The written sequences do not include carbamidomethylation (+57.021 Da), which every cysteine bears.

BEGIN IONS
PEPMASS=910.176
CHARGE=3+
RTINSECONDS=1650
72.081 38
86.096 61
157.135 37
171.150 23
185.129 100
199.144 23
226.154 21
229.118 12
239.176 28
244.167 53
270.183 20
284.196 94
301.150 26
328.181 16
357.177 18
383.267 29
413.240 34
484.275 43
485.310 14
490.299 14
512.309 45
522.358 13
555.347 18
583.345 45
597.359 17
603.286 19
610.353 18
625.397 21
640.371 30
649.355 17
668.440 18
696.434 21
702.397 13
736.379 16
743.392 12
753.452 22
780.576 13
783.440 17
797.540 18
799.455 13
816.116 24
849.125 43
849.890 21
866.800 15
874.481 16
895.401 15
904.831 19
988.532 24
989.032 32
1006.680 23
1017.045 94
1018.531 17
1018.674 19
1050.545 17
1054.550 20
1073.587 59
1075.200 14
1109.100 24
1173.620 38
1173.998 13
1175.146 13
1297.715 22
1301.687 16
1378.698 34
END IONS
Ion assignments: 244.17 [y(2) +PK], 485.31 [y(4) +QL], 743.39 [y(6) +EE], 1297.72 [y(11)], 649.36 [y(11)^2], 874.48 [y(15)^2], 988.53 [y(17)^2 +PM], 1017.05 [y(18)^2 +G], 1073.59 [y(19)^2 +L], 1109.10 [y(20)^2 +A], 1173.62 [y(21)^2 +E], 185.13 [b(2) +LA], 284.20 [b(3) +V], 383.27 [b(4) +V], 512.31 [b(5) +E], 583.35 [b(6) +A], 696.43 [b(7) +L], 753.45 [b(8) +G], 226.15 [y(2)-H2O], 484.28 [y(8)-NH3^2], 799.46 [b(16)-H2O^2], 157.14 [a(2)], 555.35 [a(6)], 668.44 [a(7)], 171.15 [int VV-CO], 199.14 [int VV], 229.12 [int VE], 270.18 [int AVV], 413.24 [int VEAL], 72.08 [immonium V], 86.10 [immonium L/I], 989.03 [y(17)^2 13C]
ID: LAVVEALGPMSHLLPSEKLEEQLPK
Certainty: high
Modifications: none; Formula: C123H206N30O37S; Explained intensity: 64%; Protein: Maestro heat like repeat family member 1 (MROH1, A0A9L0QY36); Residues: 241-265; Species: Equus caballus; Precursor neutral mass: 2727.506 Da; Order not shown by the fragments: L1-A2, P9-M10, S11-L14, P15-L19, Q22-L23, P24-K25

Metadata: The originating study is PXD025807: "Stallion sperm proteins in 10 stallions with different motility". Species of origin: Equus caballus. Experimental condition: material: spermatozoa; method: reversed-phase UHPLC, positive ESI, Q-TOF, auto MS/MS, label-free. Protease for the digest: trypsin. Ions fragmented via CID.